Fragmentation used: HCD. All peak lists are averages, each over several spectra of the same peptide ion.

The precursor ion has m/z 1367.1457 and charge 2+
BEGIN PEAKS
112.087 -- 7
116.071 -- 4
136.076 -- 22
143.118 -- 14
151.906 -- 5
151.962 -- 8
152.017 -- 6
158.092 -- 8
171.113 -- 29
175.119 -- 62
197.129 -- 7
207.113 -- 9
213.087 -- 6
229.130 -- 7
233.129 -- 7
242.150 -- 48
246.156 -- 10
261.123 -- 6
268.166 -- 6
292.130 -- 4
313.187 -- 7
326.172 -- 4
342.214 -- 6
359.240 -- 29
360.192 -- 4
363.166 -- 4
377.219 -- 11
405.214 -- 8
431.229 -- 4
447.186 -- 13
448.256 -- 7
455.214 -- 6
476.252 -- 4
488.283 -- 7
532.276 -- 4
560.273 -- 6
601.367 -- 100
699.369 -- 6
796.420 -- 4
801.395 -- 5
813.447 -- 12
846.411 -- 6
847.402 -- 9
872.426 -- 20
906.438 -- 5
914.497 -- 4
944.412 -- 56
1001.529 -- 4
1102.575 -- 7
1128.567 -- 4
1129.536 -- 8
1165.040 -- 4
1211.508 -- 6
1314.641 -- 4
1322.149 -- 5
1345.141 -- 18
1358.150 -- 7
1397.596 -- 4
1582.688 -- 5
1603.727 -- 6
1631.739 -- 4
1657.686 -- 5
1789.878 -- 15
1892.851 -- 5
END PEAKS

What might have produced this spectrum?
GLAYAPYADLVWC[Carbamidomethyl]ETSTPDLELAR, carrying a sodium ion in place of a proton (+21.982 Da) at an undetermined site 99%

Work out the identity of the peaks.
112.087 = Imm-R-17, 136.076 = Imm-Y, 143.118 = a2, 158.092 = y1-17, 171.113 = b2, 175.119 = y1, 213.087 = int. PD, 229.130 = y2-17, 233.129 = int. PY-28, 242.150 = b3, 246.156 = y2, 261.123 = int. PY, 326.172 = int. PDL, 342.214 = y3-17, 359.240 = y3, 377.219 = a4, 405.214 = b4, 448.256 = a5, 455.214 = int. PDLE, 476.252 = b5, 488.283 = y4, 601.367 = y5, 699.369 = y6-17, 796.420 = y7-17, 813.447 = y7, 914.497 = y8, 944.412 = b9, 1001.529 = y9, 1102.575 = y10, 1165.040 = y20^2+, 1358.150 = parent-18^2+, 1789.878 = y15

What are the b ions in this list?
b2, b3, b4, b5 and b9.

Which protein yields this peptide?
Isocitrate lyase (aceA, P0A9G6), residues 276 to 299.

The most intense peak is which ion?
The signal at m/z 601.367 is annotated y5: the last 5 residues (LELAR), charge 1+.